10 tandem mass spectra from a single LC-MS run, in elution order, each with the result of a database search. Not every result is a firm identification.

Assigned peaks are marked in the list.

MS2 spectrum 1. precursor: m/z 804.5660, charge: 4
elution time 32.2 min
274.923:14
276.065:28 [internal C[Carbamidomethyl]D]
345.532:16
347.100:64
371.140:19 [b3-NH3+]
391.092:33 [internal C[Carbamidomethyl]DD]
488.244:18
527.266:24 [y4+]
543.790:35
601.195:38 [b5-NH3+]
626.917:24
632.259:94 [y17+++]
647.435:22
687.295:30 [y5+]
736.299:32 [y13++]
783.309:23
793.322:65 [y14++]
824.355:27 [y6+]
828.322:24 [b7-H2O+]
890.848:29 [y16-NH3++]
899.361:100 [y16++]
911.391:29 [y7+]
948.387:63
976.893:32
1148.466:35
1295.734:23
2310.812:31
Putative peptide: QVC[Carbamidomethyl]DDIDEC[Carbamidomethyl]QGPPDNGGC[Carbamidomethyl]TANSHC[Carbamidomethyl]HNTR selected as M+1 (moderate, 80%); alternatively QVC[Carbamidomethyl]DDIDEC[Carbamidomethyl]QGPPDN[Deamidated]GGC[Carbamidomethyl]TANSHC[Carbamidomethyl]HNTR (very low, 5%)

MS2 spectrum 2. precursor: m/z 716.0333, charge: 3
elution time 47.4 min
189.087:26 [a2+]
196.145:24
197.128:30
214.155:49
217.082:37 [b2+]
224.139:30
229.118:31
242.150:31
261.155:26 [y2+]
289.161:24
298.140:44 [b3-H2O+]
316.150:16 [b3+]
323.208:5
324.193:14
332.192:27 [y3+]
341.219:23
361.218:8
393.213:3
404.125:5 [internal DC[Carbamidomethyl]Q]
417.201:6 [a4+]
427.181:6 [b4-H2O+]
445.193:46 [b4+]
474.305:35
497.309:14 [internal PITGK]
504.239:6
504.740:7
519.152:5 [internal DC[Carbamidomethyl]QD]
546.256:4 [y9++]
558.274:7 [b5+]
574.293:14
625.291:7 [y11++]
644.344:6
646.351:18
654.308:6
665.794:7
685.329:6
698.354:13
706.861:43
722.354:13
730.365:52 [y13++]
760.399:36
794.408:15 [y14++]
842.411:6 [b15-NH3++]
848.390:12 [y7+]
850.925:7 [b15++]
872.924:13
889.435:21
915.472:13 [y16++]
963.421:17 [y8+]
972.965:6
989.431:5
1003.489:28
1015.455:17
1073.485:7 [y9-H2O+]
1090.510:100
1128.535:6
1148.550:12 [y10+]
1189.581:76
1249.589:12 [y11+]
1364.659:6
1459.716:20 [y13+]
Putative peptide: DTVEIKPITGKDC[Carbamidomethyl]QDIANK selected as M+1 (very high, 99%)

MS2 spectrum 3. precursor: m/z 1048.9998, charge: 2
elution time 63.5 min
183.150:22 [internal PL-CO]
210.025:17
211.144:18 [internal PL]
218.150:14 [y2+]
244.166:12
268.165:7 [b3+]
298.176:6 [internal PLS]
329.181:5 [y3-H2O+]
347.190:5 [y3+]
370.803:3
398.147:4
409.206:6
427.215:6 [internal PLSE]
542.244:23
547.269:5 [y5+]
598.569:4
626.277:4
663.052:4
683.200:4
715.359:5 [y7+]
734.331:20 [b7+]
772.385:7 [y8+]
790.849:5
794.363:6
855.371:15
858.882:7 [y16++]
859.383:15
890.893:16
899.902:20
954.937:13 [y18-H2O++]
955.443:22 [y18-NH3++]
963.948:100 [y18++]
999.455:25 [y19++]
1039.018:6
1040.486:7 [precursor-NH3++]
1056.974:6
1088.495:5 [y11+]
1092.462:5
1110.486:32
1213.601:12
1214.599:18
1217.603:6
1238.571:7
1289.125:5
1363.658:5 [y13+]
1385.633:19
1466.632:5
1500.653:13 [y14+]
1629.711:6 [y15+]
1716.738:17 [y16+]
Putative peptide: VAPLSEDFKGQMGPAAEEAK + a sodium ion in place of a proton (+21.982 Da) (site open) (high, 90%)

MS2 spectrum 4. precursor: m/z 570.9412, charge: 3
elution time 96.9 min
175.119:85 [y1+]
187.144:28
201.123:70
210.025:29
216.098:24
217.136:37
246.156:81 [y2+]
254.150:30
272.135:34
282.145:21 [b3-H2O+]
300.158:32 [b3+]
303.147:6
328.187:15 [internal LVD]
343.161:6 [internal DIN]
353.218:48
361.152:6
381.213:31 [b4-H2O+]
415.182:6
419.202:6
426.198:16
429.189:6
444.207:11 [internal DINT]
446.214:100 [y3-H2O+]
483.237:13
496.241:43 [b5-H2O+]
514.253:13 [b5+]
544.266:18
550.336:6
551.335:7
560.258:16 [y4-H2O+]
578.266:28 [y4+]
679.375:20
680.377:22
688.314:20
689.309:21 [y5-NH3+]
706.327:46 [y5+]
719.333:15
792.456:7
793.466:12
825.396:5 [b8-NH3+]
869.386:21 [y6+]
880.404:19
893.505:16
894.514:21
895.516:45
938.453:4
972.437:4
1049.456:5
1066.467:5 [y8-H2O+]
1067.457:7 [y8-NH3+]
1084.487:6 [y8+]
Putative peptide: EGLVDINTYQNW[Dioxidation]AR (high, 90%)

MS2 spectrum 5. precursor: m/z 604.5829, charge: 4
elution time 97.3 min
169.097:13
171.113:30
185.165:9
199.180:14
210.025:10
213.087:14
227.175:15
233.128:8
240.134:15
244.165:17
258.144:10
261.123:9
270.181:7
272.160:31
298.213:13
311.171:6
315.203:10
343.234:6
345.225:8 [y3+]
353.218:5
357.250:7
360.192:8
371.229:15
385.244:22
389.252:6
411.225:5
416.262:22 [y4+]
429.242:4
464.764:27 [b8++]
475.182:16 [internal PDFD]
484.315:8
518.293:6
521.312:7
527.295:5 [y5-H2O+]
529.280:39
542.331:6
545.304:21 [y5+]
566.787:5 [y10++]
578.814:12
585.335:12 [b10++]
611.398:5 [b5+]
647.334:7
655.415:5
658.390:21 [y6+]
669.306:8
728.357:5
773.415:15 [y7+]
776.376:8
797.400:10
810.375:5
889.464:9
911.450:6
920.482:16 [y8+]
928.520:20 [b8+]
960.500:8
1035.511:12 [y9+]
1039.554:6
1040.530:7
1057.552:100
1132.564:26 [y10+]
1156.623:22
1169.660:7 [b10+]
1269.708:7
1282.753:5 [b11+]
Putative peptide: RKNVITTDIQIPDFDLEAGIR selected as M+1 (very high, 99%)

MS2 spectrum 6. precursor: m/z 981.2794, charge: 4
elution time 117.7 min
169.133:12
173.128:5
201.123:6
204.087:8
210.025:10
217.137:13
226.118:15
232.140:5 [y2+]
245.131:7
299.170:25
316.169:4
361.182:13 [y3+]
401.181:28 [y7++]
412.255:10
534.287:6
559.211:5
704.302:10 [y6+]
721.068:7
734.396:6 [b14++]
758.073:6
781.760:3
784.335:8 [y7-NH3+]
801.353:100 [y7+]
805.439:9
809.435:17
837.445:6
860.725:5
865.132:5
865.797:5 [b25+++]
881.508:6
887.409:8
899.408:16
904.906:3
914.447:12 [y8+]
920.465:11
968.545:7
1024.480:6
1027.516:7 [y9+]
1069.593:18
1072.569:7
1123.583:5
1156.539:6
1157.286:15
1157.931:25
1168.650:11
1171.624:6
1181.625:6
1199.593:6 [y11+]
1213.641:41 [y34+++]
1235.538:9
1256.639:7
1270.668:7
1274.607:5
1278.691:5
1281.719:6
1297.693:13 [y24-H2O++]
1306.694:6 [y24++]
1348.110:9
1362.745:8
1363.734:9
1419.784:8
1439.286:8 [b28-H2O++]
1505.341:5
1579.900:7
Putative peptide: LGIPAPQGSTQLFR[Deamidated]VSNRILTVTSGQATLIPPMDEGR (very low, 15%); alternatively LGIPAPQGSTQLFRVSN[Deamidated]RILTVTSGQATLIPPMDEGR (very low, 10%); alternatively LGIPAPQGSTQLFRVSNRILTVTSGQATLIPPMDEGR selected as M+1 (very low, 5%)

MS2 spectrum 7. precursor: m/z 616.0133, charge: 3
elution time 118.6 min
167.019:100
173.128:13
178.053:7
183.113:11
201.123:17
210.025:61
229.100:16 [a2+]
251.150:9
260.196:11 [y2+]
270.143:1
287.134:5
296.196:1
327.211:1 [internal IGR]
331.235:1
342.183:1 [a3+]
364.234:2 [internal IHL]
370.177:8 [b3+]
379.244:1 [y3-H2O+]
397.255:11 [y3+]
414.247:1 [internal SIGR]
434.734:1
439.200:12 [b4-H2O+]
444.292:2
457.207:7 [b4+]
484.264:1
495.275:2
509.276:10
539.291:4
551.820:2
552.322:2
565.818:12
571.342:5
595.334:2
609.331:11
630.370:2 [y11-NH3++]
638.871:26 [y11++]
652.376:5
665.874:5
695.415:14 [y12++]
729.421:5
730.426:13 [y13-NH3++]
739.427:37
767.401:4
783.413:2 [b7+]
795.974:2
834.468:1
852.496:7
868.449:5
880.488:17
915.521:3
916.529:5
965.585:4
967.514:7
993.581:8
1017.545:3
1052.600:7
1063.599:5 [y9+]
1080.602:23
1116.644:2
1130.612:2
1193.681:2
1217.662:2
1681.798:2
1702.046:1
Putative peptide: C[Pyro-carbamidomethyl]ILSIGRPLDEVIHLK (low, 40%)

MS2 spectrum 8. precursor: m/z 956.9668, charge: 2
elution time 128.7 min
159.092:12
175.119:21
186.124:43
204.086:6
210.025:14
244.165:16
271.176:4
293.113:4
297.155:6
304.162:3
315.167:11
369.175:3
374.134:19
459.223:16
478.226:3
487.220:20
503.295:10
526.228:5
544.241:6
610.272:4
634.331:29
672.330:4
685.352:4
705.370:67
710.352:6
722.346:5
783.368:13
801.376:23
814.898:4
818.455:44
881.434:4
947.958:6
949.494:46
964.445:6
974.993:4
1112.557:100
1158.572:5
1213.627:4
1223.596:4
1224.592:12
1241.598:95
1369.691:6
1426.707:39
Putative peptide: no reliable match

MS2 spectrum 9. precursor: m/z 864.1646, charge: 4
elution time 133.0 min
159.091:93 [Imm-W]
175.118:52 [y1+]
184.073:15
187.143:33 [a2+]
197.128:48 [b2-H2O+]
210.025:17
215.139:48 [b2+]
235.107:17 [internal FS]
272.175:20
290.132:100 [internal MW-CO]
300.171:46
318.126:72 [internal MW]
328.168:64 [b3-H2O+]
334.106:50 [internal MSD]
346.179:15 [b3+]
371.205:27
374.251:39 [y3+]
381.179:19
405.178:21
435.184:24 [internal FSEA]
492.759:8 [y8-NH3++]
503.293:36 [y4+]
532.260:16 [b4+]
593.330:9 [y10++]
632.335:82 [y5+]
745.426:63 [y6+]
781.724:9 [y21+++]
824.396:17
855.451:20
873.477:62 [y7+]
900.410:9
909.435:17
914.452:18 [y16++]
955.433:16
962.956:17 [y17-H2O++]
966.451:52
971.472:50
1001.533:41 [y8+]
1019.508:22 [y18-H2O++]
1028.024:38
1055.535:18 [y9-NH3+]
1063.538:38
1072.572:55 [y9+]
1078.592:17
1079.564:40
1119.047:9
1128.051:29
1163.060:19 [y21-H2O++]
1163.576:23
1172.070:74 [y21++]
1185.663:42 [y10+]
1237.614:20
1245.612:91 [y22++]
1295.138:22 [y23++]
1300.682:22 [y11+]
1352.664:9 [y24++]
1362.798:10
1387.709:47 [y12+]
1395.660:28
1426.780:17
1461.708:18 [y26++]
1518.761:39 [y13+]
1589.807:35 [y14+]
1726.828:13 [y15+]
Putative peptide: LTMWMSDVFSEAIS[Formyl]THAMSDIAQQIEEAKR (low, 45%); alternatively LTMWMSDVFS[Formyl]EAISTHAMSDIAQQIEEAKR (low, 40%)

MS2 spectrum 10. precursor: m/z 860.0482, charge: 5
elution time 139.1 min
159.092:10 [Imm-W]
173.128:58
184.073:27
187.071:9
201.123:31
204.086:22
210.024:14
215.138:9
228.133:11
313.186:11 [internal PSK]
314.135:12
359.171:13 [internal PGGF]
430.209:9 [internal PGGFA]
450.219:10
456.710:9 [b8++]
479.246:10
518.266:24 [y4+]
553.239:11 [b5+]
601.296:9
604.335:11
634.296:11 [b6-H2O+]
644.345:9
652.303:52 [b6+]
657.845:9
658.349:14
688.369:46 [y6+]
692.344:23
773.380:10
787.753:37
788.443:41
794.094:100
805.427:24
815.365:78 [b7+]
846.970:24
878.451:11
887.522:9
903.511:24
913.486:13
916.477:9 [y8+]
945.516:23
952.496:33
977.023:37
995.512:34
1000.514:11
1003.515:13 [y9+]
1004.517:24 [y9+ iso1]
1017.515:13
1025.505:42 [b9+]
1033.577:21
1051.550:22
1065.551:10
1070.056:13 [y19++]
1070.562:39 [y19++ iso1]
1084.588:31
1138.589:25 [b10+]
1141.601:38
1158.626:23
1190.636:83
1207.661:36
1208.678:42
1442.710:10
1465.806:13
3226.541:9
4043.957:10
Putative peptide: DHTQAVYPLLPGGFATLEMLPSKPGLWQLESEVGLSQQR selected as M+3 (high, 85%)

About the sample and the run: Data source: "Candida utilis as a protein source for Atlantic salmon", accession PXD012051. Origin (species): Salmo salar. Recorded for this sample: material: blood plasma. Enzyme: trypsin. Instrument for these spectra: Q Exactive.